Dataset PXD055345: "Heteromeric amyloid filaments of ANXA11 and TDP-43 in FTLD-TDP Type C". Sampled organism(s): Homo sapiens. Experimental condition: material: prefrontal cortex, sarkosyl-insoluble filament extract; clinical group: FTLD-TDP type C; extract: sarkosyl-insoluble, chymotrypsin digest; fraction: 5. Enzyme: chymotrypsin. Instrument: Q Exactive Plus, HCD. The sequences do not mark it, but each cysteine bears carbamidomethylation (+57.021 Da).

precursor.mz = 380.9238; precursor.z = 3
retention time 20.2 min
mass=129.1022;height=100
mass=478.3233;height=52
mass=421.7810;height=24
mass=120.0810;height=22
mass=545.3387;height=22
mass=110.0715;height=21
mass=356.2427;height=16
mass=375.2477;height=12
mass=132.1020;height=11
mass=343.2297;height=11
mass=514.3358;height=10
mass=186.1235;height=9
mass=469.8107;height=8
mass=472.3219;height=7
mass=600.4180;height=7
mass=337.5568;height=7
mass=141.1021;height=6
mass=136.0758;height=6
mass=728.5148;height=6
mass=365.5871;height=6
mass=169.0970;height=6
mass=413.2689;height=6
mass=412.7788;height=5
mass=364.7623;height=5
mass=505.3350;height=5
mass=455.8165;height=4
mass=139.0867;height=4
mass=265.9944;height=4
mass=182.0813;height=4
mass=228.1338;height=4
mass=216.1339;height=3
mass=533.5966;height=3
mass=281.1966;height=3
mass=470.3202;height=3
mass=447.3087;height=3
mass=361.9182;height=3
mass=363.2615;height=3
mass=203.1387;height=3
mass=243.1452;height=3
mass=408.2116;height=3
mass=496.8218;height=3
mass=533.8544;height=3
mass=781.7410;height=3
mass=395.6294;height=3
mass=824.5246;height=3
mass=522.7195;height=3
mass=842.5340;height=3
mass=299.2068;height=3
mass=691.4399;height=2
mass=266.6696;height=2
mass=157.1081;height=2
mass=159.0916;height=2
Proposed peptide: GKINKKRIAL - 0.99
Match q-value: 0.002 | Protein's organism: Homo sapiens
Assigned peaks:
- 132.1020: y1
- 141.1021: b3-H2O²⁺
- 169.0970: b2-NH3
- 186.1235: b2
- 203.1387: y2
- 228.1338: int IN
- 243.1452: int NK
- 281.1966: b3-H2O
- 299.2068: b3
- 356.2427: y6-NH3²⁺
- 361.9182: y9³⁺
- 364.7623: y6²⁺
- 375.2477: precursor-NH3³⁺
- 413.2689: b7²⁺
- 421.7810: y7²⁺
- 469.8107: b8²⁺
- 472.3219: y4
- 478.3233: y8²⁺
- 496.8218: b9-NH3²⁺
- 505.3350: b9²⁺
- 533.8544: y9-NH3²⁺
- 600.4180: y5
- 728.5148: y6